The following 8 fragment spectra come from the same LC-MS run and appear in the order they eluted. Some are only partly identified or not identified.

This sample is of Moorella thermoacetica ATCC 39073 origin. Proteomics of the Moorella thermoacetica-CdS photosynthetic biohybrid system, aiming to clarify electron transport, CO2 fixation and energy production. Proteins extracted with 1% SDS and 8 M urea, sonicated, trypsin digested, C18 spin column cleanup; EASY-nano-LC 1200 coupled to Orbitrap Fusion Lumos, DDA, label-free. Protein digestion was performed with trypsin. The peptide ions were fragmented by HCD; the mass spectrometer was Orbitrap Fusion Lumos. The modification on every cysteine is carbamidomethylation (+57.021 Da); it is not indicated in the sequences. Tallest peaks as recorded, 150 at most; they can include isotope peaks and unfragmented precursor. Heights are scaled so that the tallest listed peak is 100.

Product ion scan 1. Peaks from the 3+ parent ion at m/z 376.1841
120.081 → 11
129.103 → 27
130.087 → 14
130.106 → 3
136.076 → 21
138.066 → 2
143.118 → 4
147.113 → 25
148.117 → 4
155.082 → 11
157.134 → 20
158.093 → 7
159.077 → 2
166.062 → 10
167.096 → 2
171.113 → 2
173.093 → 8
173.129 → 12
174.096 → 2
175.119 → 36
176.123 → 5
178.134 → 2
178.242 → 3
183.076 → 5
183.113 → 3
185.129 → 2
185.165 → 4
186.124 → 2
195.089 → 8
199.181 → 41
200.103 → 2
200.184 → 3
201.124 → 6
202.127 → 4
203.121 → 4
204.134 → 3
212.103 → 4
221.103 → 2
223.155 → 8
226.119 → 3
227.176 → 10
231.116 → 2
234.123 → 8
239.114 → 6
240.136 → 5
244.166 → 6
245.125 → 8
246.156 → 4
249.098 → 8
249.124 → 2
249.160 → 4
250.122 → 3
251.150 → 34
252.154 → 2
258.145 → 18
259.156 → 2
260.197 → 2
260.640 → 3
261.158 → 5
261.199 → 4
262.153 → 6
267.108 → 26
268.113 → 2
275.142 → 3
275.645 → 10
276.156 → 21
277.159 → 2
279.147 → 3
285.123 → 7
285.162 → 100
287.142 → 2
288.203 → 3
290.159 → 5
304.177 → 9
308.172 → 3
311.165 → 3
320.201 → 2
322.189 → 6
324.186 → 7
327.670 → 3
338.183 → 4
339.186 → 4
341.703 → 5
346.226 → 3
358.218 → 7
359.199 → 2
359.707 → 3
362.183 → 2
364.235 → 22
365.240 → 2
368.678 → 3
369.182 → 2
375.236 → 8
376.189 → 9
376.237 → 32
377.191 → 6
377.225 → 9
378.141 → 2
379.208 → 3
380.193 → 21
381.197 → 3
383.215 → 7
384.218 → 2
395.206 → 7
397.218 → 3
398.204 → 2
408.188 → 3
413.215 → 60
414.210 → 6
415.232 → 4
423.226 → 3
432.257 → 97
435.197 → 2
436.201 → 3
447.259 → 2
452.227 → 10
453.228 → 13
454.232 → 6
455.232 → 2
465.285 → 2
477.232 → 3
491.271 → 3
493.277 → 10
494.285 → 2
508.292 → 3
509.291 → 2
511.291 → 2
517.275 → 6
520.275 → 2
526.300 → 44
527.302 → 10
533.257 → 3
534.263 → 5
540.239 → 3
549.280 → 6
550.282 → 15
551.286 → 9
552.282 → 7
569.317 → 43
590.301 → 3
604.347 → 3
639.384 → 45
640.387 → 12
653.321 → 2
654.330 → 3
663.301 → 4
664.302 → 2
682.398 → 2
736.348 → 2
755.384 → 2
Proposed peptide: NYLDTHHAR (confidence 80%)
Fragment annotation:
175.119	y1
246.156	y2
383.215	y3
520.275	y4
260.640	y4^2+
311.165	y5^2+
736.348	y6
368.678	y6^2+
158.093	y1-17
250.122	a2
136.076	imm. Y
176.123	y1 iso1
369.182	y6^2+ iso1
384.218	y3 iso1

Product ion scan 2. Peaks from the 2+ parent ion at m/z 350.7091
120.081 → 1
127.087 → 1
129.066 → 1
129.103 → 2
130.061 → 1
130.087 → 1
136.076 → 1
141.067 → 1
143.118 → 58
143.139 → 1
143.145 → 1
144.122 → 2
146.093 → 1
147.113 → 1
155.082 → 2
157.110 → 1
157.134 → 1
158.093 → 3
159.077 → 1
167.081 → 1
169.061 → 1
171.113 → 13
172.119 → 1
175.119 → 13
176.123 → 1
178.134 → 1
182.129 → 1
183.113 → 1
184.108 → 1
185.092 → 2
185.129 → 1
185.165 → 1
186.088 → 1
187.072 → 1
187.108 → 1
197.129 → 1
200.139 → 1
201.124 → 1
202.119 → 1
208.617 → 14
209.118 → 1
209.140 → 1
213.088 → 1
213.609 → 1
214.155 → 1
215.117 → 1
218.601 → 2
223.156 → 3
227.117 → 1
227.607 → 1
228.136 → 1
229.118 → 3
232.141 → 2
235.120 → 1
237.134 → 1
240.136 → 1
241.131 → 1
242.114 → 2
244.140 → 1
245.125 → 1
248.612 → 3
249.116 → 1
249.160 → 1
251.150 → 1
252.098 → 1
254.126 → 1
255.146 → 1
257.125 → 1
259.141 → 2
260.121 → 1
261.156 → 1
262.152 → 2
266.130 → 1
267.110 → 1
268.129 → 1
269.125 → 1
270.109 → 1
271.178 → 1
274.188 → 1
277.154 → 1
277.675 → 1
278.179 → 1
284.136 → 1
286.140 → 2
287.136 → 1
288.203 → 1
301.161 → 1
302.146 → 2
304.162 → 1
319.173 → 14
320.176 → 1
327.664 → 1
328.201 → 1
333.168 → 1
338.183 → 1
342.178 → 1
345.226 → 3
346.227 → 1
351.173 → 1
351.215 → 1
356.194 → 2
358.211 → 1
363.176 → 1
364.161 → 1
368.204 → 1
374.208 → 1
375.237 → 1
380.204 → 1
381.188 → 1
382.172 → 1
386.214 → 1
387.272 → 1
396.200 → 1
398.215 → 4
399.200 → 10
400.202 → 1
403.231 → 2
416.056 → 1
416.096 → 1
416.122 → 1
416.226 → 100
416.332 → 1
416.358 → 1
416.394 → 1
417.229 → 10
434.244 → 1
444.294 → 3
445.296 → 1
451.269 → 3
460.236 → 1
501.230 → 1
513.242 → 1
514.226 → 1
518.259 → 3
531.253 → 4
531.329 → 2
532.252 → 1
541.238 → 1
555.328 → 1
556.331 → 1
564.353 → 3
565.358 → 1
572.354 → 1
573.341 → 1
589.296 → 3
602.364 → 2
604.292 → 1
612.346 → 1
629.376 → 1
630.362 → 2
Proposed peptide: AGQVLGR (confidence 90%)
Theoretical neutral mass: 699.4028 Da
Explained intensity: 10%
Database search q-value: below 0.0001
Fragment annotation:
175.119	y1
232.141	y2
345.226	y3
444.294	y4
572.354	y5
629.376	y6
129.066	b2
257.125	b3
356.194	b4
157.110	y1-18
158.093	y1-17
215.117	y2-17
328.201	y3-17
555.328	y5-17
612.346	y6-17
338.183	b4-18
451.269	b5-18
176.123	y1 iso1
346.227	y3 iso1
445.296	y4 iso1
556.331	y5-17 iso1
Probably mixed in: VAGVVTR, charge 2, m/z 351.22; its peaks: b2 171.113, b3 228.136, y3 375.237, y5 531.329, y6 602.364

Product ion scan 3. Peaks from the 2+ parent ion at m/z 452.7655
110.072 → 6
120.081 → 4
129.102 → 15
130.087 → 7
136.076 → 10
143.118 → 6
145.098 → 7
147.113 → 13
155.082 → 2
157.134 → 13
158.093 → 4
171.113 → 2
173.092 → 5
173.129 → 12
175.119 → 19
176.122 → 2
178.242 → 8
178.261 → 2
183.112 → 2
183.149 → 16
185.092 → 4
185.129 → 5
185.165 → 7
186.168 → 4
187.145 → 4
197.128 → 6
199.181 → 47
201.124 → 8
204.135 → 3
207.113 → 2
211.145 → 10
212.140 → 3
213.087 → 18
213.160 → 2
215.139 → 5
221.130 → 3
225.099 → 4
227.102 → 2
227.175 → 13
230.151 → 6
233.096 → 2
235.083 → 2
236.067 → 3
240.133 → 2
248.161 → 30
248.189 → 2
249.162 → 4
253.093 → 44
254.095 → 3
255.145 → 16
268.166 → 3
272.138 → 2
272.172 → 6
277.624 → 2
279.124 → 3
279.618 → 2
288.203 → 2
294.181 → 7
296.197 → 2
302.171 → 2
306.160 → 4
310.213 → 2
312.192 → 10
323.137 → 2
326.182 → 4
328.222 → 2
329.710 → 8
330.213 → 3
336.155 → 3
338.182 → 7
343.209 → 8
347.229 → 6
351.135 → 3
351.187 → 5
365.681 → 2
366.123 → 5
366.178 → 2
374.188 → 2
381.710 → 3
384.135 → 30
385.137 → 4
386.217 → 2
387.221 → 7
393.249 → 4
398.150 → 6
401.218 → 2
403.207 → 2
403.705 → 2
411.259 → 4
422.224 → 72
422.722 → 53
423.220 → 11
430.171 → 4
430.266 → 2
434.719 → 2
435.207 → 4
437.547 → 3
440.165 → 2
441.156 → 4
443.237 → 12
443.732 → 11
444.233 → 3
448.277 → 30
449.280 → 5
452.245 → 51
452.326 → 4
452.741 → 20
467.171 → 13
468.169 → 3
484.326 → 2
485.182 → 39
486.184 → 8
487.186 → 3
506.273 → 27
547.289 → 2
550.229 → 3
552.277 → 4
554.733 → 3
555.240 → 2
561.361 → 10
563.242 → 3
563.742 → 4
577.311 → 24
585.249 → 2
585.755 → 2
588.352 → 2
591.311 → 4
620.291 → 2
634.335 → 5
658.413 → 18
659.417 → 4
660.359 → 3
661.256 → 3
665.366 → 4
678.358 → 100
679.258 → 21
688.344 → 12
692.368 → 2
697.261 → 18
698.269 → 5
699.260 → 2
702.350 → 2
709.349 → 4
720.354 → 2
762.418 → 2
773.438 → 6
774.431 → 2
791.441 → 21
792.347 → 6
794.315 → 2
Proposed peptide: ILTAYAPR (confidence 99%)
Theoretical neutral mass: 903.5178 Da
Explained intensity: 24%
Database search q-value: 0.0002
Fragment annotation:
175.119	y1
272.172	y2
343.209	y3
506.273	y4
577.311	y5
678.358	y6
791.441	y7
227.175	b2
328.222	b3
158.093	y1-17
255.145	y2-17
326.182	y3-17
387.221	y7-18^2+
310.213	b3-18
199.181	a2
336.155	internal TAY
136.076	imm. Y
176.122	y1 iso1
Probably mixed in: DHMTPDPITVTK, charge 3, m/z 452.23; its peaks: y1 147.113, y2 248.161, b2 253.093, y3 347.229, b3 384.135, y4 448.277, b4 485.182, y5 561.361, y6 658.413, b6 697.261, y7 773.438, b7 794.315

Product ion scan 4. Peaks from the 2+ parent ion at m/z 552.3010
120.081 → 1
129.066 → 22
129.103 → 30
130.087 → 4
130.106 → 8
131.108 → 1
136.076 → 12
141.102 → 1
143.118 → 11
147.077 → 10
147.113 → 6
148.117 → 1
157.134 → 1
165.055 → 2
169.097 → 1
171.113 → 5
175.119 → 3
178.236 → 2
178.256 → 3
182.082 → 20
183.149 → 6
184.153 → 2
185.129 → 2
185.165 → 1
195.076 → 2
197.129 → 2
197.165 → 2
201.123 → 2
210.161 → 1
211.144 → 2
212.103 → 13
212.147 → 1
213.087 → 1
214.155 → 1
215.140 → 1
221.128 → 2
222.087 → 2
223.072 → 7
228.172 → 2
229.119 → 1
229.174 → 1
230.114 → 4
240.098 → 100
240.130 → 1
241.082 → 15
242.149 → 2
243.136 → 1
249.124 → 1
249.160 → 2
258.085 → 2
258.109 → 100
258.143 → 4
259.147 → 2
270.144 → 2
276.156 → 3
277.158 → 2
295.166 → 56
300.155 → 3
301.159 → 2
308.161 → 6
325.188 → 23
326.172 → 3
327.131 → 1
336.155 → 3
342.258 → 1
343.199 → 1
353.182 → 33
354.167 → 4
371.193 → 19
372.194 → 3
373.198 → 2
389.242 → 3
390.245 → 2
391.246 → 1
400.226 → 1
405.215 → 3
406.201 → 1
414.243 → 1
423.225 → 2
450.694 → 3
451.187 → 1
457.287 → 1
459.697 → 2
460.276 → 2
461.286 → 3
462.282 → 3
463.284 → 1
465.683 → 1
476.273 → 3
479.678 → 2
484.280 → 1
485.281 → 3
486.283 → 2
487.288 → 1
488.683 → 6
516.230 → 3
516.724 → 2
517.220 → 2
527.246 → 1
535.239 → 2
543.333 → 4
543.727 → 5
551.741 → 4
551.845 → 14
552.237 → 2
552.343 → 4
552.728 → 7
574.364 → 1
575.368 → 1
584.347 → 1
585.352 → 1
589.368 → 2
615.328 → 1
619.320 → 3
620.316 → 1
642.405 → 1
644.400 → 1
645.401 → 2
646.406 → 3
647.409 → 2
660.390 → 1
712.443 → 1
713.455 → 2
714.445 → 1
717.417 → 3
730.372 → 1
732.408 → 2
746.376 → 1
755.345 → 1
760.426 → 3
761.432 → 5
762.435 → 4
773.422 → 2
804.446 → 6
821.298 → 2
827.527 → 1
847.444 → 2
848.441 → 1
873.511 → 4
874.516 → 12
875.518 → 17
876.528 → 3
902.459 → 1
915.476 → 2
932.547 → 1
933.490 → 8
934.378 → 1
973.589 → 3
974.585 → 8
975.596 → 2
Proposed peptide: AVESGALSLEK (confidence 90%)
Theoretical neutral mass: 1102.5870 Da
Explained intensity: 12%
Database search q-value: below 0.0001
Fragment annotation:
147.113	y1
276.156	y2
389.242	y3
476.273	y4
660.390	y6
717.417	y7
804.446	y8
933.490	y9
171.113	b2
300.155	b3
129.103	y1-18
130.087	y1-17
258.143	y2-18
915.476	y9-18
143.118	a2
130.106	y1-18 iso1
131.108	y1-18 iso2
148.117	y1 iso1

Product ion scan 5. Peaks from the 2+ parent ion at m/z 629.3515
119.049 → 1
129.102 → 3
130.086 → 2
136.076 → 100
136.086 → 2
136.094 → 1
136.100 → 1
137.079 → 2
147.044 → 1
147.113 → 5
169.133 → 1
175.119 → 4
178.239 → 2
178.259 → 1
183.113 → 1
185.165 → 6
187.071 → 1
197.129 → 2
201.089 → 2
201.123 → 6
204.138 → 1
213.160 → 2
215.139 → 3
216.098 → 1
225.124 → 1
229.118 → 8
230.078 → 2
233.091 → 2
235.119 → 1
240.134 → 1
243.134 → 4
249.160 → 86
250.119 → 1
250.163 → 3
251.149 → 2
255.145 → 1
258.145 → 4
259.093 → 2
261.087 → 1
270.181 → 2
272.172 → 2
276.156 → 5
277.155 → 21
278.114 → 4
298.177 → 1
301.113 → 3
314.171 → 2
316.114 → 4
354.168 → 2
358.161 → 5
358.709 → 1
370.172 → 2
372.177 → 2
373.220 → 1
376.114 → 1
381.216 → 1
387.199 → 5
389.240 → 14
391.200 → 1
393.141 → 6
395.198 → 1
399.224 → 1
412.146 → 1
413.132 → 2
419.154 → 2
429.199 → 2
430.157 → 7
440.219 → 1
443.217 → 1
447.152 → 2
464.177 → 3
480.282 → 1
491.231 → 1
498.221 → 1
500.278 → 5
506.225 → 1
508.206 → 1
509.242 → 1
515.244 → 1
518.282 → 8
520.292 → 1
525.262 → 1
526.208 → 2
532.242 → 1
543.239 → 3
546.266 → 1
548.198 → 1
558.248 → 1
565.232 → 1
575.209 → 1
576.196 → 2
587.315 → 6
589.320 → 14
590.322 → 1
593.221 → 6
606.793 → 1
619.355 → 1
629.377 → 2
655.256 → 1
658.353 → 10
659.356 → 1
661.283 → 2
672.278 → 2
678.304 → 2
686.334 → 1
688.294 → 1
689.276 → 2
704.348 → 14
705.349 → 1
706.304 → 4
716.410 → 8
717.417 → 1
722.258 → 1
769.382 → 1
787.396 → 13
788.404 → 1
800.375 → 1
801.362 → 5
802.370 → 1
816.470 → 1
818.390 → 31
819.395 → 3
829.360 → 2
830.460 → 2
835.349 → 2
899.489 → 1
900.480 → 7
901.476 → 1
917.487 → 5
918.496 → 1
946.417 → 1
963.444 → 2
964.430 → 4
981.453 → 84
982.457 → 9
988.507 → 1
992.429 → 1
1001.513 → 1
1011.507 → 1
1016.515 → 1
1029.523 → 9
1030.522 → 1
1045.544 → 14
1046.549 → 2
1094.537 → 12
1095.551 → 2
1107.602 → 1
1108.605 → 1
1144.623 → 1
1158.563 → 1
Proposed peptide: LVGASNPVFTPR (confidence 90%)
Theoretical neutral mass: 1256.6877 Da
Explained intensity: 8%
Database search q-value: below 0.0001
Fragment annotation:
175.119	y1
272.172	y2
373.220	y3
520.292	y4
619.355	y5
716.410	y6
358.709	y6^2+
830.460	y7
917.487	y8
1045.544	y10
1144.623	y11
213.160	b2
270.181	b3
255.145	y2-17
525.262	b6-17
185.165	a2
717.417	y6 iso1
918.496	y8 iso1
1046.549	y10 iso1
Probably mixed in: YLYNDAELEK, charge 2, m/z 629.30; its peaks: y1 147.113, y2 276.156, b2 277.155, y3 389.240, b3 440.219, y4 518.282, y5 589.320, y6 704.348, y7 818.390, y8 981.453, b8 982.457, y9 1094.537

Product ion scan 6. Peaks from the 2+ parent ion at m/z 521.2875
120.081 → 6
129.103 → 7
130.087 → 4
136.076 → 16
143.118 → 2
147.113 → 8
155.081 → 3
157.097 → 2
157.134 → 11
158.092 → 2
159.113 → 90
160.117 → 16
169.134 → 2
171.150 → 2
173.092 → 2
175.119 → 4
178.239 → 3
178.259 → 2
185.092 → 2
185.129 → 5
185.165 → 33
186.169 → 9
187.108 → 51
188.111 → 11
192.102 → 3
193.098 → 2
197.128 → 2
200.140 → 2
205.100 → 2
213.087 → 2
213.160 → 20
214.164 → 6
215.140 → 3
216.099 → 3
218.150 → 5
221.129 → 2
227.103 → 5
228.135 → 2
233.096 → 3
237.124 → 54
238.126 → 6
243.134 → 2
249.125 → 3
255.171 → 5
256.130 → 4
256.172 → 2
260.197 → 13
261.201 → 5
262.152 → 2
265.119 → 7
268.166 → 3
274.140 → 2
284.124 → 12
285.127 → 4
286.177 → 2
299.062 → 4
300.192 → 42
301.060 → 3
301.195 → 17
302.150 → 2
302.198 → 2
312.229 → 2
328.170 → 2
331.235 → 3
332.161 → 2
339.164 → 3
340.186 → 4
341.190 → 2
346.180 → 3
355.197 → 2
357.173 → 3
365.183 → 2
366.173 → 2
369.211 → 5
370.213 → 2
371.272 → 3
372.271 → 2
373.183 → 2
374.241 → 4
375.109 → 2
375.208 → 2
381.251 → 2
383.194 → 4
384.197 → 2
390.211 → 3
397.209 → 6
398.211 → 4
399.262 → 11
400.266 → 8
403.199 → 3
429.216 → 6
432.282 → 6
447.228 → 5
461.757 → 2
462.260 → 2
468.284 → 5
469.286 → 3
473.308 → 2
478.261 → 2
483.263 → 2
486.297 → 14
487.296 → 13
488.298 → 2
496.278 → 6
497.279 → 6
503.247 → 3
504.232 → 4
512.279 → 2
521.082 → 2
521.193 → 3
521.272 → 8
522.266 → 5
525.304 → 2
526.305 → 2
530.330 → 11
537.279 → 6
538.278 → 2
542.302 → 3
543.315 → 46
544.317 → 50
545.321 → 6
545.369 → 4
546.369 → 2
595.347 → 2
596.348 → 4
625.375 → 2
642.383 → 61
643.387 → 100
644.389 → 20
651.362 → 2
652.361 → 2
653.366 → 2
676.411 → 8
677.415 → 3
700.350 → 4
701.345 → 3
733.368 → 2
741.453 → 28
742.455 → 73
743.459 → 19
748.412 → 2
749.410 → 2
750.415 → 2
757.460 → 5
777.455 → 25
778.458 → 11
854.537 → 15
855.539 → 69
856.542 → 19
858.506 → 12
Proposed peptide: TYTMITIAK (confidence 90%)
Theoretical neutral mass: 1040.5576 Da
Explained intensity: 13%
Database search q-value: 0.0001
Fragment annotation:
147.113	y1
218.150	y2
331.235	y3
432.282	y4
545.369	y5
676.411	y6
777.455	y7
265.119	b2
129.103	y1-18
130.087	y1-17
200.140	y2-18
461.757	y8-18^2+
237.124	a2
512.279	parent-18^2+
136.076	imm. Y
238.126	a2 iso1
462.260	y8-18^2+ iso1
546.369	y5 iso1
677.415	y6 iso1
778.458	y7 iso1
Probably mixed in: SVIVVGPELK, charge 2, m/z 520.82; its peaks: b2 187.108, y2 260.197, b3 300.192, b4 399.262, y4 486.297, y5 543.315, y6 642.383, y7 741.453, y8 854.537

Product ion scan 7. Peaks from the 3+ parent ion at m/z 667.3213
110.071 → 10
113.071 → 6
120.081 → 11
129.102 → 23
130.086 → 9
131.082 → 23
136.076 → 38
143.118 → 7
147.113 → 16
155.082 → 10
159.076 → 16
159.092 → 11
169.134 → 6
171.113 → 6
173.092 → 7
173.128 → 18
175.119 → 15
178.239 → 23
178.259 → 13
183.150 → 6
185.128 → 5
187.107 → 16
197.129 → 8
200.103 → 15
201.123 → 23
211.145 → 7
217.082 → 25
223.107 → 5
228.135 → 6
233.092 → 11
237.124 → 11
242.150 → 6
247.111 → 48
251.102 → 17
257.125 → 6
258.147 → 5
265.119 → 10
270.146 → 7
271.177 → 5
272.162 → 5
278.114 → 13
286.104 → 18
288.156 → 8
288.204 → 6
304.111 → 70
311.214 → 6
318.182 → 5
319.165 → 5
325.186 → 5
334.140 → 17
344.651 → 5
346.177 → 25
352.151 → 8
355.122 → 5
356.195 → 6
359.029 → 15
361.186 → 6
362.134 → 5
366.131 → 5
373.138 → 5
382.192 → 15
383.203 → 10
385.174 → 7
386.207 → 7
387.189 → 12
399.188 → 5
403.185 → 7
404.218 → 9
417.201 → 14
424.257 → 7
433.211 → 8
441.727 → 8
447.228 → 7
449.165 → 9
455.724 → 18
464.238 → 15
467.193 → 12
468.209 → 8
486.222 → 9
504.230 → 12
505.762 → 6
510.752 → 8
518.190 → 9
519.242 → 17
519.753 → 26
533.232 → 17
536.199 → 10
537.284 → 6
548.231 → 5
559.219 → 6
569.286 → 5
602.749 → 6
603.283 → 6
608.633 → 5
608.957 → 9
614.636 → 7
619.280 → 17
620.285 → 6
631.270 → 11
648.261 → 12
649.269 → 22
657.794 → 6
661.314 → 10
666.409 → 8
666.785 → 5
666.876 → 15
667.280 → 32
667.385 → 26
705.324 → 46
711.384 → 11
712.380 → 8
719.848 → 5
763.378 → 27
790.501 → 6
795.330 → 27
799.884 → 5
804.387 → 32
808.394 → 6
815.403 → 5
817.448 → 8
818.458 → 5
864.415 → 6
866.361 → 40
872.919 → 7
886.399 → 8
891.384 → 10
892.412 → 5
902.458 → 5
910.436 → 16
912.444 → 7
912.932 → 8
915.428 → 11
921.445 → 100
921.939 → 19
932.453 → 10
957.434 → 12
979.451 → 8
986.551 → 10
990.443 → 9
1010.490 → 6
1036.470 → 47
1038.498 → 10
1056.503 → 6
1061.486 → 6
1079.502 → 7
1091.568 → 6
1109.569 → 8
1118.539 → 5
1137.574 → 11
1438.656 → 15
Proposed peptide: GTPERPGPEFQVWDQEK (confidence 99%)
Theoretical neutral mass: 1998.9436 Da
Explained intensity: 25%
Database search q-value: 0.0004
Fragment annotation:
147.113	y1
404.218	y3
519.242	y4
705.324	y5
804.387	y6
932.453	y7
1079.502	y8
808.394	y13^2+
872.919	y14^2+
614.636	y15^3+
159.076	b2
385.174	b4
921.445	b9
129.102	y1-18
130.086	y1-17
258.147	y2-18
386.207	y3-18
387.189	y3-17
344.651	y5-17^2+
915.428	y7-17
1061.486	y8-18
799.884	y13-17^2+
864.415	y14-17^2+
912.444	y15-18^2+
912.932	y15-17^2+
131.082	a2
228.135	a3
661.314	parent-18^3+
355.122	internal DQE-18
373.138	internal DQE
383.203	internal PER
559.219	internal WDQE
120.081	imm. F
159.092	imm. W
Probably mixed in: GAAVGLAFDGDADR, charge 2, m/z 667.82; its peaks: y1 175.119, b3 200.103, b5 356.195, y3 361.186, y5 533.232, y6 648.261, y7 795.330, y8 866.361, y9 979.451, y10 1036.470

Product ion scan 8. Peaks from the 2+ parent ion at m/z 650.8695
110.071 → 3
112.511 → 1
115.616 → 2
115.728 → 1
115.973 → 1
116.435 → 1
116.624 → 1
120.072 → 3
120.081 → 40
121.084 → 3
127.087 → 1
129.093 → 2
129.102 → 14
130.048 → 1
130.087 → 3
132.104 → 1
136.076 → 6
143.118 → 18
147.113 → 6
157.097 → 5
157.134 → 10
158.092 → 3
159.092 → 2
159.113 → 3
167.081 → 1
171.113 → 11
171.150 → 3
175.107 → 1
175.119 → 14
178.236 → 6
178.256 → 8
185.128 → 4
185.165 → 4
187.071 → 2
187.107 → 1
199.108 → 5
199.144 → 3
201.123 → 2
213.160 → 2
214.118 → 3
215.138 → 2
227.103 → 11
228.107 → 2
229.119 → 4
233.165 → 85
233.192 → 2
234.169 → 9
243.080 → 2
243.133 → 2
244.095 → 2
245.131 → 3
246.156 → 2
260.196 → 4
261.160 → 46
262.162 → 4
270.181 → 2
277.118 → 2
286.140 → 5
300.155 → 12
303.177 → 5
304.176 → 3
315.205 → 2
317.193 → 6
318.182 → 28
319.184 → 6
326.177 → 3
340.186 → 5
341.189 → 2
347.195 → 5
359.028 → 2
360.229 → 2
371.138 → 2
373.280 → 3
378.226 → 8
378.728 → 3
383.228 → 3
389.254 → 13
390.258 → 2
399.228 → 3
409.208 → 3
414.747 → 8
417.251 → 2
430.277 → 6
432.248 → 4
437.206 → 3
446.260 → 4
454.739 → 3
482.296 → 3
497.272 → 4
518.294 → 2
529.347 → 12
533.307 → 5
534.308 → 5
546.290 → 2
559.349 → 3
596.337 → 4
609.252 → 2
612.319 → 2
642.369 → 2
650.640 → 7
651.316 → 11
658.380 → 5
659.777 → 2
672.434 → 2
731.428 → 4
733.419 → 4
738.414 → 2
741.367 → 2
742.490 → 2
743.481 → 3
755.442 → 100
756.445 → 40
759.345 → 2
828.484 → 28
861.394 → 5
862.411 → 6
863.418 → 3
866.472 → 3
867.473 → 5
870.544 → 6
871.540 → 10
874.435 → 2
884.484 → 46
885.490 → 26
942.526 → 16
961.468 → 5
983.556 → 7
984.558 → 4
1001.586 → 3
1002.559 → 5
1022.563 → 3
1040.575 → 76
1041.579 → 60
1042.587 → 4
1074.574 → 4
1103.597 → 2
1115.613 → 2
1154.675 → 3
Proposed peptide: FLGVEPEVLAAR (confidence 99%)
Theoretical neutral mass: 1299.7187 Da
Explained intensity: 69%
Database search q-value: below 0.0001
Fragment annotation:
175.119	y1
246.156	y2
317.193	y3
430.277	y4
529.347	y5
755.442	y7
378.226	y7^2+
884.484	y8
983.556	y9
1040.575	y10
261.160	b2
318.182	b3
417.251	b4
546.290	b5
158.092	y1-17
738.414	y7-17
866.472	y8-18
1022.563	y10-18
233.165	a2
389.254	a4
518.294	a5
129.102	internal GV-28
143.118	internal LG-28
157.097	internal GV
157.134	internal LA-28
171.113	internal LG
185.128	internal LA
185.165	internal VL-28
199.108	internal EP-28
201.123	internal VE-28
213.160	internal VL
227.103	internal EP
229.119	internal VE
270.181	internal LGV
286.140	internal GVE
120.081	imm. F
121.084	imm. F iso1
228.107	internal EP iso1
234.169	a2 iso1
262.162	b2 iso1
319.184	b3 iso1
378.728	y7^2+ iso1
390.258	a4 iso1
756.445	y7 iso1
885.490	y8 iso1
984.558	y9 iso1
1041.579	y10 iso1
1042.587	y10 iso2